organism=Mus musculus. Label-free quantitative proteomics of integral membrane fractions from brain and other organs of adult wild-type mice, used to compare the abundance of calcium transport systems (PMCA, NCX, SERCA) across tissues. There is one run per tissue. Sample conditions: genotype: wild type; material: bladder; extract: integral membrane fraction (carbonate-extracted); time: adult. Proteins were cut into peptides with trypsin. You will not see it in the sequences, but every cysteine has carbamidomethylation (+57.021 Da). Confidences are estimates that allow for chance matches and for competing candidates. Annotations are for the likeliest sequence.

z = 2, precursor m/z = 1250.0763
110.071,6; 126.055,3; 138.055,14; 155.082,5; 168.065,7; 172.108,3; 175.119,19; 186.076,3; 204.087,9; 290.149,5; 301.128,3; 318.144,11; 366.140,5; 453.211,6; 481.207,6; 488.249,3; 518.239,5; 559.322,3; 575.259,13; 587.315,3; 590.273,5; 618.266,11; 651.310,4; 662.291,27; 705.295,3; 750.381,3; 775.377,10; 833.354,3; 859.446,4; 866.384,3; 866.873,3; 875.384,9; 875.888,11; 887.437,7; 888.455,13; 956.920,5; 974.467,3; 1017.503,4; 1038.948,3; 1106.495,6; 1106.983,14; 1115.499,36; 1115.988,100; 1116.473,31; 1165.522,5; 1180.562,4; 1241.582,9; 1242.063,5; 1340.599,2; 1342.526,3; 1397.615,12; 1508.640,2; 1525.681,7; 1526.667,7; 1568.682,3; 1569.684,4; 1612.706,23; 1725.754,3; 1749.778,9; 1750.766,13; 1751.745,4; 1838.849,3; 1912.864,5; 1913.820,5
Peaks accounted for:
m/z 1115.50: y19++
m/z 662.29: y6
m/z 1612.71: y14
m/z 175.12: y1
m/z 1106.98: y19-NH3++
m/z 575.26: y5
m/z 888.46: y8
m/z 1397.62: y12
m/z 875.89: y15++ 13C
m/z 318.14: int(PGY)
m/z 618.27: int(PGYYH)
m/z 775.38: y7
m/z 1749.78: y15
m/z 875.38: y15++
m/z 887.44: b8
m/z 1525.68: y13
m/z 1106.50: y19-H2O++
m/z 481.21: int(PGYY)
m/z 110.07: immonium H
m/z 290.15: y2
m/z 956.92: y16++
m/z 155.08: int(PG)
m/z 518.24: y4
m/z 1017.50: y9
m/z 1180.56: y10
m/z 859.45: a8
m/z 866.87: y15-NH3++
m/z 301.13: int(YH)
m/z 587.32: b6
m/z 705.30: int(PGYYHS)
m/z 974.47: b9
m/z 750.38: b7
m/z 559.32: a6
m/z 866.38: y15-H2O++
m/z 1340.60: y11
m/z 1508.64: y13-NH3
Proposed sequence: LGVPGYYHSQGCYELISGPMDR
Confidence in the match: almost certain
Monoisotopic mass: 2498.1359 Da | Matched intensity: 54% | Bond coverage: 16 of 21 | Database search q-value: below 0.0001 | Measured neutral mass: 2498.138 Da